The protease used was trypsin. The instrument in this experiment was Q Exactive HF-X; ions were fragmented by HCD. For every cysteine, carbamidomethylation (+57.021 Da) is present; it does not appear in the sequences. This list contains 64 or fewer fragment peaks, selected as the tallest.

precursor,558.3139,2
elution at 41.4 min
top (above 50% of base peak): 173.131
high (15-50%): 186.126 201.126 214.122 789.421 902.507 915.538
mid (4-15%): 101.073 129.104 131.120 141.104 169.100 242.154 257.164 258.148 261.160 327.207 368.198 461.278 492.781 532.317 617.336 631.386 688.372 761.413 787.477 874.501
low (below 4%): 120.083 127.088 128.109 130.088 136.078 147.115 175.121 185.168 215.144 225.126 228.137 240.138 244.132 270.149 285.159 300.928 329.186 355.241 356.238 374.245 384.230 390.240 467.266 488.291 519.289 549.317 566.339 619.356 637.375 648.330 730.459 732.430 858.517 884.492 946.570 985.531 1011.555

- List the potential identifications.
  {"NVLTAEEIAR": "99%"}

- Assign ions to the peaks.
  175.121 y1, 186.126 a2, 214.122 b2, 327.207 b3, 488.291 y4, 492.781 y9-NH3 2+, 617.336 y5, 688.372 y6, 789.421 y7, 884.492 y8-H2O, 902.507 y8

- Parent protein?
  PTS fructose transporter subunit IIC (CNY62_08395, A0A291BZ62, Brochothrix thermosphacta), residues 213 to 222; the same sequence is also encoded elsewhere (other genes: 1).

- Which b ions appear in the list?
  b2 and b3.